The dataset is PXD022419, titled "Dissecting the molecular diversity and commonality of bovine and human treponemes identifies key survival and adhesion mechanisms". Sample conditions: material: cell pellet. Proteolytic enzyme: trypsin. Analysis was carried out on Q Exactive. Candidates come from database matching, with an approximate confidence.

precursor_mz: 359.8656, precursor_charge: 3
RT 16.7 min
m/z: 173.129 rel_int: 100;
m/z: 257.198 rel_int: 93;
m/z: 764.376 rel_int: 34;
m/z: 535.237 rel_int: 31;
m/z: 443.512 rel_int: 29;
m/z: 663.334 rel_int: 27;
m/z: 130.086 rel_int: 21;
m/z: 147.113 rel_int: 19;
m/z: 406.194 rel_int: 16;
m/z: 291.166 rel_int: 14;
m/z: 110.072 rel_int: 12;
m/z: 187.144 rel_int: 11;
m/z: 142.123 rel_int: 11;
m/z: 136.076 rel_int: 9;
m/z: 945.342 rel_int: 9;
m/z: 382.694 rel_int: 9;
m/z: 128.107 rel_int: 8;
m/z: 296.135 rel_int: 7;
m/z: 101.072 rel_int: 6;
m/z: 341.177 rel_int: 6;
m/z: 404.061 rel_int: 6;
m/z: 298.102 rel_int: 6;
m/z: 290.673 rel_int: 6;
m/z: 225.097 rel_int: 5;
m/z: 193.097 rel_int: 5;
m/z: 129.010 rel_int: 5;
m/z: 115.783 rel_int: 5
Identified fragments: 764.376 y7, 535.237 y5, 663.334 y6, 130.086 y1-NH3, 147.113 y1, 406.194 y4, 291.166 y3, 187.144 a2, 382.694 y7^2+
Proposed peptides:
  ITVTKEDGSK	99%
Modified residues: none | Source protein: Lipoprotein (HMPREF9195_01319, A0AA87NMA6) | Precursor neutral mass: 1076.575 Da | Residues whose order the peaks leave open: I1-V3, G8-S9